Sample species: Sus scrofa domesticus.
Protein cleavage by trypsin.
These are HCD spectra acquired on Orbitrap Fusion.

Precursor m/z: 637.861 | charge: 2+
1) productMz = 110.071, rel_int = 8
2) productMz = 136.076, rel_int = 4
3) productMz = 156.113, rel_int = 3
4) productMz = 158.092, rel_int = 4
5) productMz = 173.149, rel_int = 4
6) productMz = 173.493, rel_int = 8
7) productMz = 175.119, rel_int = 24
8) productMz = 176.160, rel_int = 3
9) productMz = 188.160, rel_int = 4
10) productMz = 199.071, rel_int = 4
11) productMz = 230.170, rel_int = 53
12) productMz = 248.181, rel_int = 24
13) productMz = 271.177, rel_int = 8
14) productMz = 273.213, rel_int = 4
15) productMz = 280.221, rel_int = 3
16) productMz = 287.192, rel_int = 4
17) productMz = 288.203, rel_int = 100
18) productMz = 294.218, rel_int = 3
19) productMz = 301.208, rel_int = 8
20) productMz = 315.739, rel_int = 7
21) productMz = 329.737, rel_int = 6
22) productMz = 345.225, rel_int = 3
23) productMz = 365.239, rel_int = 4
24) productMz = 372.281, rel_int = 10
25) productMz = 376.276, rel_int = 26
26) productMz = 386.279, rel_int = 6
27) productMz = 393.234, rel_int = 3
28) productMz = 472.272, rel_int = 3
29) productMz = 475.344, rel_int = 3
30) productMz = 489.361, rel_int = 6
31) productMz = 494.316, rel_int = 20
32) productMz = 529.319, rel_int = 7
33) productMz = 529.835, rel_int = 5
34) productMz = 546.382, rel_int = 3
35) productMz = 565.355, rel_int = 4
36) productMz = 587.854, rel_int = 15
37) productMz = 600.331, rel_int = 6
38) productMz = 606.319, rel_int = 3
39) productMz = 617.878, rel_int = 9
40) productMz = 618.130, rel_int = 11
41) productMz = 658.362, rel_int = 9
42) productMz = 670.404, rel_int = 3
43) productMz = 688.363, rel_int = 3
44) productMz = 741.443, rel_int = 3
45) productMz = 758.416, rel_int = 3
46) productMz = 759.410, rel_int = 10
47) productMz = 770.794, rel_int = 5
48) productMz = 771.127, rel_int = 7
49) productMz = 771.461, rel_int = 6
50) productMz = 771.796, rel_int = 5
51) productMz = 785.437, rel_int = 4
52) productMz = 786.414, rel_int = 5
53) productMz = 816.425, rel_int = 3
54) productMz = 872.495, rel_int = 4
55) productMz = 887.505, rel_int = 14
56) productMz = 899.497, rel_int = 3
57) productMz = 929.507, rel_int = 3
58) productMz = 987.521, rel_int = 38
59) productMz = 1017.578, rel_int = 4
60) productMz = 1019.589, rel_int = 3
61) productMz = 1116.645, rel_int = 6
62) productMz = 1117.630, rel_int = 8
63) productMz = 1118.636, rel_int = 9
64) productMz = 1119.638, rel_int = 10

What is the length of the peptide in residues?
8 residues in total.

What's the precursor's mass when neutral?
1273.707 Da, obtained as 2 × (m/z − 1.00728).

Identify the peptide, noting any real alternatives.
#1 [TMT6plex]-AK[Succinyl]ETLDLR: very likely

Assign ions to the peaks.
y1-NH3+ (158.092) | y1+ (175.119) | intact tag (230.170) | y2-NH3+ (271.177) | a1+ (273.213) | y2+ (288.203) | b1+ (301.208) | b2+ (529.319) | y5-NH3+ (600.331) | b3+ (658.362) | b4+ (759.410) | b5+ (872.495) | b6+ (987.521)

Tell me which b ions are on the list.
b1, b2, b3, b4, b5 and b6.